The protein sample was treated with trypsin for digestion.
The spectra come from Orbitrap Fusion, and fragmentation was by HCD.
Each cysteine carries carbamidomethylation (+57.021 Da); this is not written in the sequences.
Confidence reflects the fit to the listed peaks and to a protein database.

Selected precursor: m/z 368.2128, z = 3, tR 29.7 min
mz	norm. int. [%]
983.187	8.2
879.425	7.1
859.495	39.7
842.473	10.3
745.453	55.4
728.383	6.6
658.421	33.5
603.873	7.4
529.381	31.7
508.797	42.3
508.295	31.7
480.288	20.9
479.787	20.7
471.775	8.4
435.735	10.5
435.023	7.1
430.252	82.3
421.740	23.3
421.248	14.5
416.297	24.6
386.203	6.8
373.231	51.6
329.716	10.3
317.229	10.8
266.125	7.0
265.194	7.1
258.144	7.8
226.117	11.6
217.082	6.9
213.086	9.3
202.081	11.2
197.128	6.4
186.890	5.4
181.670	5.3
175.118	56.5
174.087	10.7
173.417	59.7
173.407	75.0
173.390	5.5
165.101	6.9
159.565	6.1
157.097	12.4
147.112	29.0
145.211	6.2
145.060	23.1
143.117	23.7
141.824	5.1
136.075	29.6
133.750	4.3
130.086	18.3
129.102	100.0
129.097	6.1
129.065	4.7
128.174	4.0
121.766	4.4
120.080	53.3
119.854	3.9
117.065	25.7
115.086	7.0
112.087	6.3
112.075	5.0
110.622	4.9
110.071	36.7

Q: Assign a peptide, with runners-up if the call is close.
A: SGVNSELVK(me)R
Match probability: 0.90

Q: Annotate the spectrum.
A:
y1	175.118
y2	317.229
y3	416.297
y4	529.381
y4++	265.194
y5	658.421
y5++	329.716
y6	745.453
y6++	373.231
y7	859.495
y7++	430.252
y8++	479.787
y9++	508.295
b2	145.060
y7-NH3	842.473
y7-H2O++	421.248
y7-NH3++	421.740
b3-H2O	226.117
a2	117.065
internal GV-CO	129.102
internal GV	157.097
internal NS-CO	174.087
internal NS	202.081
internal SE	217.082
immonium R-NH3	112.087
y8++ 13C	480.288

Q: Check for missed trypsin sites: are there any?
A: No missed cleavages.

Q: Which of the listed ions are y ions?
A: y1, y2, y3, y4, y5, y6, y7, y8 and y9.